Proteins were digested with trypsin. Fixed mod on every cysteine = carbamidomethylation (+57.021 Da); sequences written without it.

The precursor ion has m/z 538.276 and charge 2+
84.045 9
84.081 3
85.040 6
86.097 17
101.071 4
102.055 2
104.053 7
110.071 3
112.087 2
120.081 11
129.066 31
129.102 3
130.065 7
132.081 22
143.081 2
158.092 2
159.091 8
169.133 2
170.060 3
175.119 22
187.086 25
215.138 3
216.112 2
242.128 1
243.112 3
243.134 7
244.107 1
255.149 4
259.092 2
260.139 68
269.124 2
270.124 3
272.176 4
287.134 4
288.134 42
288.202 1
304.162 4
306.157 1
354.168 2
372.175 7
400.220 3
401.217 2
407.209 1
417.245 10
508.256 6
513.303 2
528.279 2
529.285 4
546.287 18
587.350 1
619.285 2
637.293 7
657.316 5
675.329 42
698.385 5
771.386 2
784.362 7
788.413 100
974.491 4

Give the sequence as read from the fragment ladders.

From precursor m/z 538.276 and charge 2+, the neutral mass comes to 1074.537 Da.

y ladder as read from the C-terminus, with water plus a proton (19.018) as the base:
y1 175.119: +156.101 = R
y2 304.162: +129.043 = E
y3 417.245: +113.083 = L/I
y4 546.287: +129.042 = E
y5 675.329: +129.042 = E
y6 788.413: +113.084 = L/I
y7 974.491: +186.078 = W
Intact peptide (MH+) less the final y ion: 101.05 = T

Take a proton (1.007) as the start and read the b series from the N-terminus:
b2 288.134: +287.127 = a gap (could be M + R, or T + W, in either order)
b3 401.217: +113.083 = L/I

With a calculated mass of 1074.535 Da, TWLEEIER is the matched peptide. Note that the steps do not separate L from I.

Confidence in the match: 99%
Peak identities: 84.045 (Imm-E-H2O), 86.097 (Imm-L/I), 102.055 (Imm-E), 112.087 (Imm-R-NH3), 158.092 (y1-NH3+), 159.091 (Imm-W), 175.119 (y1+), 215.138 (int. LE-CO), 243.134 (int. LE), 259.092 (int. EE), 260.139 (a2+), 270.124 (b2-H2O+), 287.134 (y2-NH3+), 288.134 (b2+), 304.162 (y2+), 354.168 (int. LEE-H2O), 372.175 (int. LEE), 400.220 (y3-NH3+), 401.217 (b3+), 417.245 (y3+), 528.279 (y4-H2O+), 546.287 (y4+), 657.316 (y5-H2O+), 675.329 (y5+), 771.386 (y6-NH3+), 788.413 (y6+), 974.491 (y7+)